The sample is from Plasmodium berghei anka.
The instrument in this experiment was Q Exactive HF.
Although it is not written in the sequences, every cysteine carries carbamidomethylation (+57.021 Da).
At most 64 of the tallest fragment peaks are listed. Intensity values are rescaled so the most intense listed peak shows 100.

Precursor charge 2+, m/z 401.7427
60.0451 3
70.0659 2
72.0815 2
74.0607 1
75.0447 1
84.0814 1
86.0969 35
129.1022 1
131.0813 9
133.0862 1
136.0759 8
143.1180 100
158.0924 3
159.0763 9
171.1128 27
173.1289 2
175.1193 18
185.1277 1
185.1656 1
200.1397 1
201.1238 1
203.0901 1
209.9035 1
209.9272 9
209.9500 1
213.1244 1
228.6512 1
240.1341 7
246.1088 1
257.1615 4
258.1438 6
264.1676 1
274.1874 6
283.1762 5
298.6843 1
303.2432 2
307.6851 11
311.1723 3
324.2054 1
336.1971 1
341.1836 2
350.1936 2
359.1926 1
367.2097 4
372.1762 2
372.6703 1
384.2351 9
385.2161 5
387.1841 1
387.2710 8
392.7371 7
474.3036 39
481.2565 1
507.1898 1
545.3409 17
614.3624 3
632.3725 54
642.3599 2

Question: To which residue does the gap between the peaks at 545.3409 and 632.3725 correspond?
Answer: Delta = 87.0316; match: serine (S) (residue mass 87.0320).

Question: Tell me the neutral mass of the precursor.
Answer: Applying (m/z − 1.00728) × 2 yields 801.471 Da.

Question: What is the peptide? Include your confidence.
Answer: GISIRQ[Deamidated]K (0.90)

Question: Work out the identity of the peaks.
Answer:
545.34,y(4)
632.37,y(5)
171.11,b(2)
258.14,b(3)
264.17,b(5)²⁺
129.10,y(1)-H2O
614.36,y(5)-H2O
307.69,y(5)-H2O²⁺
240.13,b(3)-H2O
143.12,a(2)
392.74,p-H2O²⁺
173.13,internal IS-CO
201.12,internal IS
60.05,imm S
84.08,imm K-NH3
86.10,imm L/I

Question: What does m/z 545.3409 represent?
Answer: The m/z 545.3409 peak is y(4), meaning the last 4 residues (IRQK), charge 1+.

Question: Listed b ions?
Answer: b2, b3 and b5.

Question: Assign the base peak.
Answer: You are looking at a(2) at m/z 143.1180, which corresponds to the first 2 residues (GI), charge 1+, minus CO.